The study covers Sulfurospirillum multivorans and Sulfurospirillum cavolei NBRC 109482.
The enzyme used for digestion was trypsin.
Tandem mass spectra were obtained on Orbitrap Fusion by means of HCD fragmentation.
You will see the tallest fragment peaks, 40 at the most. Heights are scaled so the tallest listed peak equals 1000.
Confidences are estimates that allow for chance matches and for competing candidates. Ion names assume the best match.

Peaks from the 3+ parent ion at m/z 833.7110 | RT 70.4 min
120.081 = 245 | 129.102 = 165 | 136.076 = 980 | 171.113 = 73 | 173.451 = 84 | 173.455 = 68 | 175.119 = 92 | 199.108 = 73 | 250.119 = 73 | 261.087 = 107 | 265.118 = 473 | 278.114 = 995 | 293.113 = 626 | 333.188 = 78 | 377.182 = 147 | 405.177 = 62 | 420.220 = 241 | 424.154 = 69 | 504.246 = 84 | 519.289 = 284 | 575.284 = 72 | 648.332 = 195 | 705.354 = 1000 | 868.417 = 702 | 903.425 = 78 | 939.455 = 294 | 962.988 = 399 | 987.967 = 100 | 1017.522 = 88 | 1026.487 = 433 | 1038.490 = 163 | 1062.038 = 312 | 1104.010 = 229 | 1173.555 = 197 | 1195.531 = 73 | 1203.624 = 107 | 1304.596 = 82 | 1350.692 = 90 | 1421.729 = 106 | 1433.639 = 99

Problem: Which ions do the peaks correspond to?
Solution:
y1 +R 175.12
y3 +SA 333.19
y4 +S 420.22
y5 +V 519.29
y6 +E 648.33
y7 +G 705.35
y8 +Y 868.42
y9 +A 939.46
y10 +S 1026.49
y11 +F 1173.56
y12 +M 1304.60
y13 +E 1433.64
y18^2 987.97
y19^2 +T 1038.49
y20^2 +M 1104.01
b2 +YE 293.11
b3 +M 424.15
b10 1195.53
a2 265.12
Imm-F 120.08
Imm-Y 136.08

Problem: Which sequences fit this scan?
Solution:
  YEMTGDQLKEMFSAYGEVSSAR	0.99

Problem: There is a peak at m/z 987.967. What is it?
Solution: What appears at m/z 987.967 is y18^2, namely the last 18 residues (GDQLKEMFSAYGEVSSAR), charge 2+.

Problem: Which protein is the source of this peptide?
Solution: RNP-1 like RNA-binding protein (SMUL_3236, A0AA86AR54, Sulfurospirillum multivorans), residues 10 to 31.

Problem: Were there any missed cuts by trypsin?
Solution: 1 in total, after K9.

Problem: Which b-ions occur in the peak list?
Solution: b2, b3 and b10.